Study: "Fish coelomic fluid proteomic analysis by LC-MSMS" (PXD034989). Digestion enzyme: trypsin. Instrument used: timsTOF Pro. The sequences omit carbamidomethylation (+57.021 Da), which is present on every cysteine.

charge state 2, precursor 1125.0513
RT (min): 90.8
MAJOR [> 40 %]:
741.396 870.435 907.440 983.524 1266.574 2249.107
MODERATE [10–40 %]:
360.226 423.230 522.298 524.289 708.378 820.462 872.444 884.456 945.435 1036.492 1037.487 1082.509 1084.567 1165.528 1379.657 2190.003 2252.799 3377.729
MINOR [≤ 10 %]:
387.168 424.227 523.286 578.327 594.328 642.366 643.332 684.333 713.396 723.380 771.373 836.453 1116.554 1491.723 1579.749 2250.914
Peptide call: VFLYFAEITEEPQCVTFR (confidence 99%)
PTMs: only the fixed ones
Precursor error: +0.3 ppm
Neutral mass: 2248.088 Da
Residues the ladder does not order: V1-L3, P12-C14, T16-R18
Annotation: y7 = 907.440; y10 = 1266.574; b6 = 741.396; b8 = 983.524; b7 = 870.435; y8+i = 1037.487; y9 = 1165.528; y8 = 1036.492; y11 = 1379.657; b3 = 360.226; y3 = 423.230; y15^2 = 945.435; b9 = 1084.567; y4 = 522.298; b6-18 = 723.380; b4 = 523.286; y13 = 1579.749; a6 = 713.396